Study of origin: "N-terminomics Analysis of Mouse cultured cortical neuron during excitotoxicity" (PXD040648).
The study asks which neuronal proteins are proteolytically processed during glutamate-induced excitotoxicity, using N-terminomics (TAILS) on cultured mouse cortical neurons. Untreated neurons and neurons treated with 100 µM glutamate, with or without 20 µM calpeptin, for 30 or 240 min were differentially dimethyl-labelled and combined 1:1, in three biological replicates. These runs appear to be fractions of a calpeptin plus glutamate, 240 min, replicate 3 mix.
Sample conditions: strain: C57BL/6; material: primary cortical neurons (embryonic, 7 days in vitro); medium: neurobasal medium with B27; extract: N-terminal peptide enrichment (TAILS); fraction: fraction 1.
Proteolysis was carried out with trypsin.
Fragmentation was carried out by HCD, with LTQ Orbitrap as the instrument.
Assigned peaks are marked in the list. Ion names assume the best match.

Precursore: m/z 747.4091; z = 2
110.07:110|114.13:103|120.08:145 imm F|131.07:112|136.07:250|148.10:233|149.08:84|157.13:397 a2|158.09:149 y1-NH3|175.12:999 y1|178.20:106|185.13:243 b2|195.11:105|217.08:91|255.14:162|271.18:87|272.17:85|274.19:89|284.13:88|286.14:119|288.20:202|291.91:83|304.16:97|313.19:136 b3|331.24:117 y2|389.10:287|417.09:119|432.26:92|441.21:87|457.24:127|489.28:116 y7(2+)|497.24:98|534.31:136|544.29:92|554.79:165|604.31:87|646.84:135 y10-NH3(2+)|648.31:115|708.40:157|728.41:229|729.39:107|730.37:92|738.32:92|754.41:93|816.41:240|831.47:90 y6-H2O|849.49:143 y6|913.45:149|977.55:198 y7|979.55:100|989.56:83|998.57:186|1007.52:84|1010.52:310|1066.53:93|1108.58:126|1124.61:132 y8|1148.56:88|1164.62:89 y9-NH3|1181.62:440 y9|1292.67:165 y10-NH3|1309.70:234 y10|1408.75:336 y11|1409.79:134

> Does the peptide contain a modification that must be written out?
Yes, the following: dimethylation on the N-terminus and dimethylation on K11.

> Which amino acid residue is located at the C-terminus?
The residue is arginine (R).

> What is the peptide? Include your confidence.
(me2)-GVQGFQEFLEK(me2)R, probability 90%

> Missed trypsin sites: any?
Zero.

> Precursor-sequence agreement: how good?
By calculation the m/z is 747.4092, which means an error of -0.1 ppm.

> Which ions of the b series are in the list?
b2 and b3.